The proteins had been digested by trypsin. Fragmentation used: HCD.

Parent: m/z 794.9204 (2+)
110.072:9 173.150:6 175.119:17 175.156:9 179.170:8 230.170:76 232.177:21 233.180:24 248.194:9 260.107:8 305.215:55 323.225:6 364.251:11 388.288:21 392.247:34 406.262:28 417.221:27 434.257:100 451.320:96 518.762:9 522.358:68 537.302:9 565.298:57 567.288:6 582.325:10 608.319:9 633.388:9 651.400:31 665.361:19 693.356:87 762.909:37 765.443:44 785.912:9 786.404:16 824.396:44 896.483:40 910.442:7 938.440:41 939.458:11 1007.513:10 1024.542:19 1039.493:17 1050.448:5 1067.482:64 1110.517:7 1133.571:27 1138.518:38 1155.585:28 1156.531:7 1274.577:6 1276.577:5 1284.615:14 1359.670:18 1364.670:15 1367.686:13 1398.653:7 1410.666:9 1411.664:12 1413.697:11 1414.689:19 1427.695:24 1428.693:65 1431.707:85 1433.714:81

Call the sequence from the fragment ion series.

In neutral form, the 2+ precursor at m/z 794.9204 has a mass of 1587.826 Da.

With water plus a proton (19.018) as the starting point, the y ladder from the C-terminus reads:
y1 451.320: +432.302 = K(+304.21)
y2 522.358: +71.038 = A
y3 651.400: +129.042 = E
y4 765.443: +114.043 = N
y5 896.483: +131.040 = M
y6 1024.542: +128.059 = Q
y7 1155.585: +131.043 = M
From the last y ion to the whole peptide (MH+): 433.25 = E with the terminal +304.21

Reading the b ions from the N-terminus, with a proton (1.007) as the start:
b1 434.257: +433.250 = E with the terminal +304.21
b2 565.298: +131.041 = M
b3 693.356: +128.058 = Q
b4 824.396: +131.040 = M
b5 938.440: +114.044 = N
b6 1067.482: +129.042 = E
b7 1138.518: +71.036 = A
MH+ minus water minus the last b ion: 432.30 = K(+304.21)

The matching peptide is [+304.2071]-EMQMNEAK[+304.2071]; 1587.825 Da is its calculated mass.

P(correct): 99%
Peak annotations: b(1) 434.257, y(1) 451.320, b(3) 693.356, y(2) 522.358, b(6) 1067.482, b(2) 565.298, whole tag 305.215, y(4) 765.443, b(4) 824.396, b(5) 938.440, y(5) 896.483, b(7) 1138.518, y(3) 651.400, y(7) 1155.585, a(1) 406.262, a(3) 665.361, y(6) 1024.542, a(6) 1039.493, p-NH3²⁺ 786.404, y(6)-NH3 1007.513, y(3)-H2O 633.388, a(2) 537.302, p-H2O²⁺ 785.912, MQ internal 260.107, a(5) 910.442, b(6)-NH3 1050.448